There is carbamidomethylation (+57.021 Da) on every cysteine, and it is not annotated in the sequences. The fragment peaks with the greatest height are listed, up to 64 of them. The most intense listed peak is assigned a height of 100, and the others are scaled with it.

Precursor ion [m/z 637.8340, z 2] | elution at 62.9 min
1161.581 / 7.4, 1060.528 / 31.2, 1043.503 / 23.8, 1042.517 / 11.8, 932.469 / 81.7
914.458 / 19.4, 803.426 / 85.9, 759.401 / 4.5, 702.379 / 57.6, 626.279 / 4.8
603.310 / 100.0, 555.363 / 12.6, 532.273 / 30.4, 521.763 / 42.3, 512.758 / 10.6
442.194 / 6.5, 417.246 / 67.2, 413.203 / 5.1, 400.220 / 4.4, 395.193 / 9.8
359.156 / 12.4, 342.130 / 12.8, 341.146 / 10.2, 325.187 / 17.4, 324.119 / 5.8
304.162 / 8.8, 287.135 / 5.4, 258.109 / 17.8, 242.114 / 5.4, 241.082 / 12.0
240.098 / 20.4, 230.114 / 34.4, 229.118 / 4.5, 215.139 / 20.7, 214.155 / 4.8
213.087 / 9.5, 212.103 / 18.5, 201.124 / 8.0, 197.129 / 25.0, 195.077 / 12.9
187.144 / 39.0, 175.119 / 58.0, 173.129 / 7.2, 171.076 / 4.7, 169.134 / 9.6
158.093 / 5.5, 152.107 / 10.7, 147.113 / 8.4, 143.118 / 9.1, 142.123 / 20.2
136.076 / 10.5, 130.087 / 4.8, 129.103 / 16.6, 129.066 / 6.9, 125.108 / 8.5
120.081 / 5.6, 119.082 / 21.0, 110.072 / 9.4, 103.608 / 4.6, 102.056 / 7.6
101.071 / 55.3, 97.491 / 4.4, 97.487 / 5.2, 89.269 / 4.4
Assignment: LTQEAISDLER
Probability: 0.99
Formula: C53H91N15O21
Monoisotopic mass: 1273.6514 Da
Mass error: +1.6 ppm
Bond coverage: 8 of 10
Precursor neutral mass: 1273.653 Da
Order not fixed by the main ion series: A5-S7
Fragment assignments:
803.426 → y7
932.469 → y8
417.246 → y3
175.119 → y1
101.071 → immonium Q
521.763 → y9-H2O++
187.144 → a2
230.114 → internal TQ
1060.528 → y9
532.273 → y4
197.129 → b2-H2O
1043.503 → y9-NH3
215.139 → b2
240.098 → internal QE-H2O
914.458 → y8-H2O
212.103 → internal TQ-H2O
258.109 → internal QE
325.187 → b3-H2O
359.156 → internal TQE
1042.517 → y9-H2O
341.146 → internal TQE-H2O
304.162 → y2
201.124 → internal IS
102.056 → immonium E
1161.581 → y10
173.129 → internal IS-CO
158.093 → y1-NH3
287.135 → y2-NH3
229.118 → internal DL
400.220 → y3-NH3

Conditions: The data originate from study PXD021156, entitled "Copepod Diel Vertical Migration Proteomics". Experimental condition: organism: Pleuromamma xiphias; material: whole body (single copepod); setting: open ocean, subtropical Atlantic, plankton tow. Digestion protease: trypsin. Spectra from Q Exactive, fragmentation method HCD.